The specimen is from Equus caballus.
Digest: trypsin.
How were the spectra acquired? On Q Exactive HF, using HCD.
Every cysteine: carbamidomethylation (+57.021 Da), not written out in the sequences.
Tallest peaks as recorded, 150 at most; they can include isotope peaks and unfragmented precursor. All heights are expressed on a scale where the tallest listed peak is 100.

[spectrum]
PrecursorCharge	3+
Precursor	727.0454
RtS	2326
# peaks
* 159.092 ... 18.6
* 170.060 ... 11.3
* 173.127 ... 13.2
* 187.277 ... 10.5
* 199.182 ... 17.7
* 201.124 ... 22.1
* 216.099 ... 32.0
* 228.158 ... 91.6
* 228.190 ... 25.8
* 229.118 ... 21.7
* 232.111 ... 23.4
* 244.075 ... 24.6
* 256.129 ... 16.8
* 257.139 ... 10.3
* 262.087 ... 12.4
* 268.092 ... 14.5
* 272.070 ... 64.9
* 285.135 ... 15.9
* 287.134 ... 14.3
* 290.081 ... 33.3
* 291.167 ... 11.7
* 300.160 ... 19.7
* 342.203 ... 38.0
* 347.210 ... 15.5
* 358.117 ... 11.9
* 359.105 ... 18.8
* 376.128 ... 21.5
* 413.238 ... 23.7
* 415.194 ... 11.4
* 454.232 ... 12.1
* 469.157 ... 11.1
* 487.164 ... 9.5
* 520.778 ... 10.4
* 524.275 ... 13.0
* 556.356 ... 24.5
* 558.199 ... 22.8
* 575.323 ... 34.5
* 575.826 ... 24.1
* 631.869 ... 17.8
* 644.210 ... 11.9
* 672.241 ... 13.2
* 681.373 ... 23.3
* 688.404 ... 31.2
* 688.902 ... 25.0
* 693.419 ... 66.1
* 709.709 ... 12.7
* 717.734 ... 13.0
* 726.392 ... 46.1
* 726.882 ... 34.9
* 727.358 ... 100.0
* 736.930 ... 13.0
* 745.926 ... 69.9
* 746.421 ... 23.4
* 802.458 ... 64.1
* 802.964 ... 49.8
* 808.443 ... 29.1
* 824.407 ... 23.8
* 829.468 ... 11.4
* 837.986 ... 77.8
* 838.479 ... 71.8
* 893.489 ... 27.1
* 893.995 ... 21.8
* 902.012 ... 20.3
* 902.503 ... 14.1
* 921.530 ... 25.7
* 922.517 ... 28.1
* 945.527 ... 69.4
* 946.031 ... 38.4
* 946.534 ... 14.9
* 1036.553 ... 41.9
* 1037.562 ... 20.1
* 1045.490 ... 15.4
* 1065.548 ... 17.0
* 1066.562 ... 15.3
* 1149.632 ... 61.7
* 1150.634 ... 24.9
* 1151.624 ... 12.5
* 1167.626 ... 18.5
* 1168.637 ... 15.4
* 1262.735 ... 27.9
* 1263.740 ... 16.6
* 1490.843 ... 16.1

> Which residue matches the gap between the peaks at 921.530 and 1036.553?
A gap of 115.023 fits aspartate (D), residue mass 115.027.

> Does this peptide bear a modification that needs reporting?
No, none.

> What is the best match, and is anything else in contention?
1. ECSQALDLILDIDHGRPVK (99%)

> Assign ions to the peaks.
556.356: y(5)
693.419: y(6)
347.210: y(6)(2+)
808.443: y(7)
921.530: y(8)
1036.553: y(9)
1149.632: y(10)
575.323: y(10)(2+)
1262.735: y(11)
631.869: y(11)(2+)
688.404: y(12)(2+)
1490.843: y(13)
745.926: y(13)(2+)
802.458: y(14)(2+)
837.986: y(15)(2+)
902.012: y(16)(2+)
945.527: y(17)(2+)
290.081: b(2)
736.930: y(13)-18(2+)
829.468: y(15)-17(2+)
893.489: y(16)-17(2+)
272.070: b(2)-18
359.105: b(3)-18
487.164: b(4)-18
558.199: b(5)-18
262.087: a(2)
201.124: internal LD-28
216.099: internal SQ
229.118: internal LD
287.134: internal SQA
342.203: internal LDL
358.117: internal CSQ-18
376.128: internal CSQ
413.238: internal ALDL
575.826: y(10)(2+) M+1
688.902: y(12)(2+) M+1
802.964: y(14)(2+) M+1
893.995: y(16)-17(2+) M+1
946.031: y(17)(2+) M+1
946.534: y(17)(2+) M+2
1037.562: y(9) M+1
1150.634: y(10) M+1
1263.740: y(11) M+1

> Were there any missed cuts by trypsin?
No missed cleavages.

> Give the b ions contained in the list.
b2.

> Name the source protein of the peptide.
1-alkyl-2-acetylglycerophosphocholine esterase (PLA2G7, A0A9L0S6X4), residues 297 to 315.